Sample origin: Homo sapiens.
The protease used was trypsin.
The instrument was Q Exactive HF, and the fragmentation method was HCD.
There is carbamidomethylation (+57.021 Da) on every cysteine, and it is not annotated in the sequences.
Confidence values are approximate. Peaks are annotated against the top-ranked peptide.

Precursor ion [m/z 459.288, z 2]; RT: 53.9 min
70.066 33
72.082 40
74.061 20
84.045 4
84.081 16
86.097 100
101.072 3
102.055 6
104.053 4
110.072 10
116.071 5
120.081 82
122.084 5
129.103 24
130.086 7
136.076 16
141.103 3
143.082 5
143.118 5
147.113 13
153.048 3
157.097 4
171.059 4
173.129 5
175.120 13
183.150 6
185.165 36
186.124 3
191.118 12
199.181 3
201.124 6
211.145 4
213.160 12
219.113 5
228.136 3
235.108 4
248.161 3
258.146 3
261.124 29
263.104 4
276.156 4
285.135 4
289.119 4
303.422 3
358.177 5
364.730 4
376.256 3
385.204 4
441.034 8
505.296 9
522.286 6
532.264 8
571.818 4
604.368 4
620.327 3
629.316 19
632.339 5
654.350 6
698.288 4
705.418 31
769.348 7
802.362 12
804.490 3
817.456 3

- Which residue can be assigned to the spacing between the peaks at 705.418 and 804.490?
  The residue mass of valine (V) is 99.068, which matches the gap of 99.072.

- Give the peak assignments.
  {"86.097": "imm L/I", "72.082": "imm V", "185.165": "a2", "705.418": "y7", "129.103": "y1-H2O", "74.061": "imm T", "84.081": "imm K-NH3", "147.113": "y1", "213.160": "b2", "505.296": "y5", "130.086": "y1-NH3", "201.124": "y4-NH3²⁺", "604.368": "y6", "804.490": "y8"}

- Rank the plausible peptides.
  IVTVSTGIK (0.99)

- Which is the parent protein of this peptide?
  Shugoshin 2 (SGO2, Q562F6), residues 375 to 383.

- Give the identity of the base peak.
  That peak, m/z 86.097, is imm L/I: the immonium ion of leucine or isoleucine.

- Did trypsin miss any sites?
  None were missed.

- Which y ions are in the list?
  y1, y5, y6, y7 and y8.